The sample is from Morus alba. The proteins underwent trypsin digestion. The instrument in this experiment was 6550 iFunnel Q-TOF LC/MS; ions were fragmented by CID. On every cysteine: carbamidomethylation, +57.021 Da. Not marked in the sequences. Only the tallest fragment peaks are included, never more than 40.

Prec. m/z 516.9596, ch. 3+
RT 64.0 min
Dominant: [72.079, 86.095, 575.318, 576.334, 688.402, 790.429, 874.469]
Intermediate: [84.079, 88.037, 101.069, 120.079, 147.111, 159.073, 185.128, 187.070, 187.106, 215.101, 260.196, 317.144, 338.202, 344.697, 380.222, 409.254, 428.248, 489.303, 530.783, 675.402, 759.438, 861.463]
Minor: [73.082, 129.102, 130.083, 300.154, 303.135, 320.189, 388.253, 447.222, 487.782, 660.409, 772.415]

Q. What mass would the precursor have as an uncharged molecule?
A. 1547.857 Da [(m/z − 1.00728) × 3].

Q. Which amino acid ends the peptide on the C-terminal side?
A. Lysine, symbol K.

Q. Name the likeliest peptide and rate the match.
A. KGELFLADVSTQLK (99%)

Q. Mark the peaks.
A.
72.08 immonium V
86.10 immonium L/I
576.33 y5
575.32 b5
790.43 y7
688.40 b6
874.47 b8
187.11 int. VS
675.40 y6
187.07 int. GE
120.08 immonium F
338.20 y6++
759.44 b7
489.30 y4
861.46 y8
260.20 y2
428.25 b4
215.10 int. DV
530.78 b10++
147.11 y1
380.22 b7++
317.14 int. STQ
185.13 int. LA
447.22 int. GELF
129.10 y1-H2O
660.41 a6
388.25 y3
300.15 int. GEL
73.08 immonium V isotope
772.42 y7-H2O
487.78 y9++

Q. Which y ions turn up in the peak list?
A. y1, y2, y3, y4, y5, y6, y7, y8 and y9.

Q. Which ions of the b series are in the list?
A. b4, b5, b6, b7, b8 and b10.